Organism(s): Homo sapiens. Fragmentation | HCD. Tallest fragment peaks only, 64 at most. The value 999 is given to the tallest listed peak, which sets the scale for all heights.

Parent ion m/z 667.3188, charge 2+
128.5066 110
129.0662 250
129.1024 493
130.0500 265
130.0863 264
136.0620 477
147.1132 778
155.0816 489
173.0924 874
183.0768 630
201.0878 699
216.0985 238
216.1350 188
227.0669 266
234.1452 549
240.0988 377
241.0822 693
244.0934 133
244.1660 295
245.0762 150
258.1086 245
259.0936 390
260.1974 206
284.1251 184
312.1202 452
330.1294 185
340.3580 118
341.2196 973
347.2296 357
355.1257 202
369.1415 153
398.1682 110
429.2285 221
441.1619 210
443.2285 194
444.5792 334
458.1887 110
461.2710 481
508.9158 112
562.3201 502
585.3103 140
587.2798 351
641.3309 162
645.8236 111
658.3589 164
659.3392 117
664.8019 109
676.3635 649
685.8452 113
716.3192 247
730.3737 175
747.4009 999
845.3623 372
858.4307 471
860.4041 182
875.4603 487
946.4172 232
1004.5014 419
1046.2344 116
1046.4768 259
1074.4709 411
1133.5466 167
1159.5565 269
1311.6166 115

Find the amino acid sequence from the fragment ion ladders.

At charge 2+, a precursor m/z of 667.3188 gives a neutral mass of 1332.623 Da.

y ions, from the C-terminus, starting at water plus a proton (19.018):
y1 147.1132: +128.0954 = K
y2 234.1452: +87.0320 = S
y3 347.2296: +113.0844 = L/I
y4 461.2710: +114.0414 = N
y5 562.3201: +101.0491 = T
y6 676.3635: +114.0434 = N
y7 747.4009: +71.0374 = A
y8 875.4603: +128.0594 = Q
y9 1004.5014: +129.0411 = E
y10 1133.5466: +129.0452 = E
Whole peptide (MH+) minus the last y ion: 200.08 = maybe A + E; order not shown

The b series goes from the N-terminus, and its starting value is a proton (1.007):
b2 201.0878: +200.0805 = maybe A + E; order not shown
b3 330.1294: +129.0416 = E

So far the sequence reads [200.0805]EEQANTNLSK, with masses in place of the unread parts. L is written for L/I.

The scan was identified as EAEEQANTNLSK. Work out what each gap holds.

200.0805 Da is EA, whose residues add up to 200.080.
Calculated mass 1332.616 Da; observed 1332.623 Da.

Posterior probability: 0.99
Annotation: 147.1132 is y1 | 234.1452 is y2 | 347.2296 is y3 | 461.2710 is y4 | 562.3201 is y5 | 676.3635 is y6 | 747.4009 is y7 | 875.4603 is y8 | 1004.5014 is y9 | 1133.5466 is y10 | 201.0878 is b2 | 330.1294 is b3 | 129.1024 is y1-H2O | 130.0863 is y1-NH3 | 216.1350 is y2-H2O | 658.3589 is y6-H2O | 659.3392 is y6-NH3 | 730.3737 is y7-NH3 | 858.4307 is y8-NH3 | 429.2285 is y8-H2O++ | 183.0768 is b2-H2O | 312.1202 is b3-H2O | 441.1619 is b4-H2O | 173.0924 is a2 | 216.0985 is int NT | 240.0988 is int EQ-H2O | 241.0822 is int EE-H2O | 258.1086 is int EQ | 259.0936 is int EE | 443.2285 is int NTNL | 458.1887 is int AEEQ